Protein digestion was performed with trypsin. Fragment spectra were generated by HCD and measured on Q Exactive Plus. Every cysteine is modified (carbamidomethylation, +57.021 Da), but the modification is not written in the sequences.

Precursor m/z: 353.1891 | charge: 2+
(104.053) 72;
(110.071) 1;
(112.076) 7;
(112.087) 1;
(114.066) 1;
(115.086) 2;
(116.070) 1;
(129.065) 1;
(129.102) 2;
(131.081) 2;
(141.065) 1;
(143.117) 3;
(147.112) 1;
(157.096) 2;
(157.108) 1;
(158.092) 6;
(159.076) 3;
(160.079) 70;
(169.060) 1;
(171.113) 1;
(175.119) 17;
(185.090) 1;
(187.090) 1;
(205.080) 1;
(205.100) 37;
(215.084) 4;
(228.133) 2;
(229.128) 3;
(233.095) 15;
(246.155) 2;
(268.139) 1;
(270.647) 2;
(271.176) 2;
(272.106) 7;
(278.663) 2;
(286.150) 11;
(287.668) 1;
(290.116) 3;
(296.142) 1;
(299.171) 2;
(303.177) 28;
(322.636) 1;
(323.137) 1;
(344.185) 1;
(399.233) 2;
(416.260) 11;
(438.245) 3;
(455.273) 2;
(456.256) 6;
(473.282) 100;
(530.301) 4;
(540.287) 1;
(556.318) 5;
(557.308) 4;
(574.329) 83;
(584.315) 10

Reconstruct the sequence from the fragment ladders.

Precursor: m/z 353.1891; charge: 2+; neutral mass: 704.364 Da.

y-ion series, C-terminus onward, starting at 19.018 (water plus a proton):
y1 175.119: +156.101 = R
y2 246.155: +71.036 = A
y3 303.177: +57.022 = G
y4 416.260: +113.083 = L/I
y5 473.282: +57.022 = G
y6 574.329: +101.047 = T
From the final y ion to the whole peptide (MH+): 131.04 = M

b series, read from the N-terminus, starting from a proton (1.007):
b2 233.095: +232.088 = a gap consistent with M + T
b3 290.116: +57.021 = G

With a calculated mass of 704.364 Da, MTGLGAR is the matched peptide. Note that the steps do not separate L from I.

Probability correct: 0.99
Matched peaks: 175.119 -> y1 +R; 246.155 -> y2 +A; 303.177 -> y3 +G; 416.260 -> y4 +L; 473.282 -> y5 +G; 574.329 -> y6 +T; 287.668 -> y6++; 233.095 -> b2 +MT; 290.116 -> b3 +G; 157.108 -> y1-H2O; 158.092 -> y1-NH3; 229.128 -> y2-NH3; 286.150 -> y3-NH3; 399.233 -> y4-NH3; 456.256 -> y5-NH3; 556.318 -> y6-H2O; 557.308 -> y6-NH3; 278.663 -> y6-H2O++; 215.084 -> b2-H2O; 272.106 -> b3-H2O; 205.100 -> a2; 344.185 -> p-H2O++; 129.065 -> int GA; 131.081 -> int TG-CO; 141.065 -> int TG-H2O; 143.117 -> int GL-CO; 159.076 -> int TG; 171.113 -> int GL; 228.133 -> int GLG; 299.171 -> int GLGA; 104.053 -> immonium M; 112.087 -> immonium R-NH3